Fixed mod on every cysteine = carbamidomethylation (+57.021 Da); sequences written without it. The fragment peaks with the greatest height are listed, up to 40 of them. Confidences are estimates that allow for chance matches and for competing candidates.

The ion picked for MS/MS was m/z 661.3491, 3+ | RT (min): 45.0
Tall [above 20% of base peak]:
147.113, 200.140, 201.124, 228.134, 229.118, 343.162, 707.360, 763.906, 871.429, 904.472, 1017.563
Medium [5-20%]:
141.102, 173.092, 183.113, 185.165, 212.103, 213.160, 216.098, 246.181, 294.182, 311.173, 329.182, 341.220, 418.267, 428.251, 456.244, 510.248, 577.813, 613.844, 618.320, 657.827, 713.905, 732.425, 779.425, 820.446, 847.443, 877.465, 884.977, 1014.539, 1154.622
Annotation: 147.113: y1, 173.092: int. TA, 185.165: int. IV-CO, 200.140: int. IN-CO, 201.124: a2, 213.160: int. IV, 216.098: int. GAS, 228.134: int. IN, 229.118: b2, 246.181: y2, 341.220: int. INI, 343.162: b3, 418.267: y4, 428.251: a4, 456.244: b4, 510.248: int. IVCH, 577.813: y12++, 657.827: y13++, 707.360: y14++, 732.425: y8, 763.906: y15++, 820.446: y16++, 847.443: y9, 877.465: y17++, 904.472: y10, 1017.563: y11, 1154.622: y12
First choice: DINIIVCHLGN(deam)GASVTAVK 98%
Mass error: -2.4 ppm
Explained intensity: 80%
Backbone bonds with an ion: 13 of 18
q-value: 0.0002
Protein's organism: Anaerostipes caccae

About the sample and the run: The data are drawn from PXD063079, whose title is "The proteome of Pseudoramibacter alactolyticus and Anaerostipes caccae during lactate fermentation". The study covers Anaerostipes caccae and Pseudoramibacter alactolyticus. Recorded for this sample: material: cells; time: mid-exponential phase. Proteins were cut into peptides with trypsin. The peptide ions were fragmented by HCD; the mass spectrometer was Q Exactive.